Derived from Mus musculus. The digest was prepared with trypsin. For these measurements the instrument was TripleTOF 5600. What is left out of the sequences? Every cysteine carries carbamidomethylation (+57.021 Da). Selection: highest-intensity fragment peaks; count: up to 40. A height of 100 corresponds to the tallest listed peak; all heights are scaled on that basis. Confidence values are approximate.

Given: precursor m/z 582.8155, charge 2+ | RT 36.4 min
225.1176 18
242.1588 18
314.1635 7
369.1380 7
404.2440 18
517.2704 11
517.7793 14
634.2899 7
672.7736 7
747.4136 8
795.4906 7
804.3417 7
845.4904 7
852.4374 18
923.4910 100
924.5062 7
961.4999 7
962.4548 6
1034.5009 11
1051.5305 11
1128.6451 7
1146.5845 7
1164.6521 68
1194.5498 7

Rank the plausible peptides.
  LQAGEYVSLGK [almost certain]

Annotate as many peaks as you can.
b2-NH3+ = 225.1176 | y4+ = 404.2440 | y10-H2O++ = 517.2704 | y8+ = 852.4374 | y9+ = 923.4910 | b9+ = 961.4999 | y10-NH3+ = 1034.5009 | y10+ = 1051.5305

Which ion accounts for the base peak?
Assignment for m/z 923.4910: y9+, i.e. the last 9 residues (AGEYVSLGK), charge 1+.

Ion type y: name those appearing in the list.
y4, y8, y9 and y10.

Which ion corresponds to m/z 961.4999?
m/z 961.4999 represents b9+, namely the first 9 residues (LQAGEYVSL), charge 1+.

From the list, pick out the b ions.
b9.